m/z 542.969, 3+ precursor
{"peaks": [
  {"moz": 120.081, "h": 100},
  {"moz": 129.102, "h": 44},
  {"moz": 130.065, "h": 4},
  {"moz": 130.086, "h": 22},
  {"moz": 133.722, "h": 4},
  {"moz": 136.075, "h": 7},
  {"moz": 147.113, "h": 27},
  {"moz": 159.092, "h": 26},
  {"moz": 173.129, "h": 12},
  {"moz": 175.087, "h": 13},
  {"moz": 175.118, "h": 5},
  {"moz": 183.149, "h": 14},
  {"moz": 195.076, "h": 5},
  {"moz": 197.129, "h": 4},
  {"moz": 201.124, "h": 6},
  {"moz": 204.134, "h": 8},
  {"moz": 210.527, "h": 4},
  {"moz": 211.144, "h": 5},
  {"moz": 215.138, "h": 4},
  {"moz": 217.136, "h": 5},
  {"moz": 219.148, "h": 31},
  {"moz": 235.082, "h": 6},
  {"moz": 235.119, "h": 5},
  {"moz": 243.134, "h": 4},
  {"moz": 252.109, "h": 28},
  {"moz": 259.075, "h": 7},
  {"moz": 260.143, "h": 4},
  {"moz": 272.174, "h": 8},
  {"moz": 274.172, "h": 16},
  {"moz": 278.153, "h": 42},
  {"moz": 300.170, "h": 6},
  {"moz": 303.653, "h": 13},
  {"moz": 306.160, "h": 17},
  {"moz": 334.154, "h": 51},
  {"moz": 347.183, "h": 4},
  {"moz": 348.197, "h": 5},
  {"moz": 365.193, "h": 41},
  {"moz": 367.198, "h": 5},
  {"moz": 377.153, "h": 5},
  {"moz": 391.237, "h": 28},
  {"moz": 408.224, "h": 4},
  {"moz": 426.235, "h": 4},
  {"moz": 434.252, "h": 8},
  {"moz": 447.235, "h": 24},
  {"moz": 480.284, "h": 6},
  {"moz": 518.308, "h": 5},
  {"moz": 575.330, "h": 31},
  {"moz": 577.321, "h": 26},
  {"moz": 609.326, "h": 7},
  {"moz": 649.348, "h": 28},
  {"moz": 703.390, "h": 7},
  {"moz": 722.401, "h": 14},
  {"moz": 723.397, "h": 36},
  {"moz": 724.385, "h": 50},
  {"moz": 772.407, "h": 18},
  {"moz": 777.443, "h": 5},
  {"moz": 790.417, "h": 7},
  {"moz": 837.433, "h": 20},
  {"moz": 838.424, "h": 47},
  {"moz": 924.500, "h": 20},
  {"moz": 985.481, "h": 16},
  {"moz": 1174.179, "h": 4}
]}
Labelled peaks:
imm(F)	120.081
FW internal	334.154
y5	724.385
y1-H2O	129.102
y2	278.153
b3	365.193
b5	575.330
y3	391.237
NH internal	252.109
y1	147.113
imm(W)	159.092
y4	577.321
y1-NH3	130.086
y7	924.500
b7-H2O	772.407
FW-CO internal	306.160
PI-CO internal	183.149
SI-CO internal	173.129
WI-CO internal	272.174
b7	790.417
b6	703.390
WI internal	300.170
SI internal	201.124
PI internal	211.144
HP internal	235.119
y2-H2O	260.143
PIQS internal	426.235
b3-H2O	347.183
Candidates: {"INHPIQSIFWIMK": 0.90}
Mods: none
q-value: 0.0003
Taxon: Streptococcus mutans
Measured neutral mass: 1625.885 Da

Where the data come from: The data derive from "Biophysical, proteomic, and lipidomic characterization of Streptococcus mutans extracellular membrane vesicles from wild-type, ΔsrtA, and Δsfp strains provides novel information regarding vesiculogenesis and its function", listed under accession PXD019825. Species of origin: Streptococcus mutans serotype C. Recorded for this sample: material: cytoplasmic membrane; medium: Terleckyj defined medium; genotype: sfp deletion. Digestion of the proteins employed trypsin. Mass spectrometer: Q Exactive HF.